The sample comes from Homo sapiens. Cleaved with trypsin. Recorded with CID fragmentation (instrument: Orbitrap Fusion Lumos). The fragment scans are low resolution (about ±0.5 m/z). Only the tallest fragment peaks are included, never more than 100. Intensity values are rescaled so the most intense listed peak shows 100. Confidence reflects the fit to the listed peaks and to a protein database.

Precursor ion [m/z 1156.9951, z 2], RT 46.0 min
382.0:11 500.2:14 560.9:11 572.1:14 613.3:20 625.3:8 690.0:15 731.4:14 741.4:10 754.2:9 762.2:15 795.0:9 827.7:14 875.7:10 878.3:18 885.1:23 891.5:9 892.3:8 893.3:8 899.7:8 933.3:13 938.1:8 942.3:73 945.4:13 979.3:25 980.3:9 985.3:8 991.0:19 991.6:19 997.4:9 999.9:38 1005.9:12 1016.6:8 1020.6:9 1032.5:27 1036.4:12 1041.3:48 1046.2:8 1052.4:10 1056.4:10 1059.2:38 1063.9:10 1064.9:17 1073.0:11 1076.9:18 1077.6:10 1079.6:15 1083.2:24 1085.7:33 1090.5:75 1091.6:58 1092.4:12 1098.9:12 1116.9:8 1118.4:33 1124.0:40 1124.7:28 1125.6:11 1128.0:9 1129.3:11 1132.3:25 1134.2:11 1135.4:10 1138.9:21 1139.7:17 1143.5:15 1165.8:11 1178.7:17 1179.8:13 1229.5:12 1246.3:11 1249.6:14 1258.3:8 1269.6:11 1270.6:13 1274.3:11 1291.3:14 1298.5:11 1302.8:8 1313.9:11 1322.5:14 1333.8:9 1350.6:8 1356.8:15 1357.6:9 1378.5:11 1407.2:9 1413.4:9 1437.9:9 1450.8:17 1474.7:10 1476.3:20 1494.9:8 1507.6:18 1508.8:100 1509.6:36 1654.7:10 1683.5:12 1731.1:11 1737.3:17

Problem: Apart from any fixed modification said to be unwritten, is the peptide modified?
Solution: Yes (a TMT 6/10/11-plex tag on the N-terminus and phosphorylation on T18).

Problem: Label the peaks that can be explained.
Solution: 500.2 (b3); 613.3 (b4); 625.3 (b11^2+); 741.4 (b5); 878.3 (b6); 942.3 (b16^2+); 979.3 (b7); 980.3 (b7 M+1); 985.3 (y18^2+); 999.9 (b17^2+); 1036.4 (b8); 1041.3 (b18-H3PO4^2+); 1046.2 (y8-H2O); 1090.5 (b18^2+ or b9-NH3); 1178.7 (b10); 1179.8 (b10 M+1); 1249.6 (b11); 1350.6 (a12); 1378.5 (b12); 1507.6 (b13); 1654.7 (b14); 1683.5 (y15-NH3)

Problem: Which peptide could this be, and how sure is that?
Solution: [+229.1629]-NGVIQHTGAAAEEFNDDT[+79.9663]D
Chance of being right: 99%

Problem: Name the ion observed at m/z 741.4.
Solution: Peak m/z 741.4 -> b5: the first 5 residues (NGVIQ), charge 1+.

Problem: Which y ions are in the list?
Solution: y18.

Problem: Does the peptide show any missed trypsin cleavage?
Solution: There are none.